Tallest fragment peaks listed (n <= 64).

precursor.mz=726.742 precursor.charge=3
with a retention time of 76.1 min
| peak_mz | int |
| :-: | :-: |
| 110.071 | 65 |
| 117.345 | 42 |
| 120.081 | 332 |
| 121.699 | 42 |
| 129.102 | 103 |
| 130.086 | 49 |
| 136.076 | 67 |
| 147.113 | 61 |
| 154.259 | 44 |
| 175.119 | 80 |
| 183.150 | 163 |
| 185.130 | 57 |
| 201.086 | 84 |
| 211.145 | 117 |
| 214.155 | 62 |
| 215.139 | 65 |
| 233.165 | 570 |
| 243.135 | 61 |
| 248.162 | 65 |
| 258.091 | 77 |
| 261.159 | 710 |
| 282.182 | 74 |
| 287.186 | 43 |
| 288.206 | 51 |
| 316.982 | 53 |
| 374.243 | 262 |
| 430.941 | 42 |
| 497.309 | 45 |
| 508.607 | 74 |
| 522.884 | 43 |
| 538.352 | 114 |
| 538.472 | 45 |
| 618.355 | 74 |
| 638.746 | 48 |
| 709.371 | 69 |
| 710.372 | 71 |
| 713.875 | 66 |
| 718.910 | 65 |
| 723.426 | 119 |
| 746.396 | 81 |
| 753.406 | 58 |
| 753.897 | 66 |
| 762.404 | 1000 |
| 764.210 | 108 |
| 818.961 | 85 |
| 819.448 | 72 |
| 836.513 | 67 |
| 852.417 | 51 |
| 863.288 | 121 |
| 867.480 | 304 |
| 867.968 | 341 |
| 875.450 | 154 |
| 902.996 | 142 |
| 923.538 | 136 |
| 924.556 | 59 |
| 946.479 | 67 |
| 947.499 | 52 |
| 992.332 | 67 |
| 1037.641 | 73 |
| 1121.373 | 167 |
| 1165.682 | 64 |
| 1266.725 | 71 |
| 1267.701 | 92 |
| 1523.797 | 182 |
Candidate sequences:
  LFLAPLPC[Carbamidomethyl]TELSLGQHLLR [99%]
Modified residues: carbamidomethylation on C8 | Elemental formula: C100H164N26O26S | Theoretical neutral mass: 2177.2031 Da | Neutral mass: 2177.204 Da | Order not fixed by the main ion series: L1-F2, E10-L11, G14-Q15, H16-L17
Peak labels: [(110.071, "immonium H"), (120.081, "immonium F"), (175.119, "y1"), (183.150, "PL-CO internal"), (185.130, "LA internal"), (211.145, "PL internal"), (215.139, "EL-CO internal"), (233.165, "a2"), (243.135, "EL internal"), (258.091, "PC[Carbamidomethyl] internal"), (261.159, "b2"), (282.182, "LAP internal"), (288.206, "y2"), (374.243, "b3"), (538.352, "y4"), (713.875, "y12 2+"), (723.426, "y6"), (753.406, "y13-H2O 2+"), (753.897, "y13-NH3 2+"), (762.404, "y13 2+"), (818.961, "y14 2+"), (836.513, "y7"), (867.480, "y15 2+"), (902.996, "y16 2+"), (923.538, "y8"), (1165.682, "y10"), (1266.725, "y11"), (1523.797, "y13")]

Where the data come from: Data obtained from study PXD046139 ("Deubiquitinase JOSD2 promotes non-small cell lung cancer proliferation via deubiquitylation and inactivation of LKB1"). The biological source of the sample is Homo sapiens. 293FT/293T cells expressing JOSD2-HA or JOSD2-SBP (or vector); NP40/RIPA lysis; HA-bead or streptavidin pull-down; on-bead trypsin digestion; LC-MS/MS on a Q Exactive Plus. Experimental condition: material: cell lysate affinity pull-down. Peptides were generated by digestion with trypsin. Instrument and fragmentation method: Q Exactive Plus, HCD.